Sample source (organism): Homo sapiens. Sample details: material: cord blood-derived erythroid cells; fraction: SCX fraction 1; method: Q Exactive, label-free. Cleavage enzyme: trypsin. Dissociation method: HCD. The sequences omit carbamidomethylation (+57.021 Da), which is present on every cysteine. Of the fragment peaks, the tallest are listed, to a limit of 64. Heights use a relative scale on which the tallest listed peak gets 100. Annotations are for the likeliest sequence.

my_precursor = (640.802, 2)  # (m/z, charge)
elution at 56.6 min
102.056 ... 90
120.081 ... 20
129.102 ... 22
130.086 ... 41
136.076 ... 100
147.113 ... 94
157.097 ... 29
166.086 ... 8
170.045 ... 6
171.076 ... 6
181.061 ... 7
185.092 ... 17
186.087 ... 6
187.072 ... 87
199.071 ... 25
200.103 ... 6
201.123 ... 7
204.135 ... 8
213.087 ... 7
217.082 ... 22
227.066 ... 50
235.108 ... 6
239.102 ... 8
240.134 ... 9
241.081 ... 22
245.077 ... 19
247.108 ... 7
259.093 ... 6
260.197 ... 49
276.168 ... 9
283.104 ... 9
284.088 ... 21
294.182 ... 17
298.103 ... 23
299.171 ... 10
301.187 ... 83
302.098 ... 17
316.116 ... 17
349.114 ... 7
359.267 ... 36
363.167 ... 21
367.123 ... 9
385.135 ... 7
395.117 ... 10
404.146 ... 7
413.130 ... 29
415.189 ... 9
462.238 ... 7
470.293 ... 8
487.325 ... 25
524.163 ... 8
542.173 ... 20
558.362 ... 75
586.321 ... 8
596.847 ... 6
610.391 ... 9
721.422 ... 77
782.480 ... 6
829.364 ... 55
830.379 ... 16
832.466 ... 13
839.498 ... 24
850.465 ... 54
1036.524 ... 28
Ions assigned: a1 = 102.056; y1-H2O = 129.102; y1-NH3 = 130.086; Y immonium = 136.076; y1 = 147.113; GQ[Deamidated] internal = 187.072; AQ internal = 200.103; a2 = 217.082; b2-H2O = 227.066; YA internal = 235.108; Q[Deamidated]E-H2O internal = 241.081; b2 = 245.077; Q[Deamidated]E internal = 259.093; y2 = 260.197; b3-H2O = 284.088; GQ[Deamidated]E-H2O internal = 298.103; AQV internal = 299.171; b3 = 302.098; GQ[Deamidated]E internal = 316.116; y3 = 359.267; YAQ internal = 363.167; b4-H2O = 413.130; YAQV internal = 462.238; y4-NH3 = 470.293; y4 = 487.325; b5-H2O = 542.173; y5 = 558.362; y6 = 721.422; y7 = 850.465; y9 = 1036.524
Plausible peptides:
1. EDGQ[Deamidated]EYAQVIK | 0.99
Elemental formula: C55H85N13O22
Explained intensity: 69%
Bond coverage: 9 of 10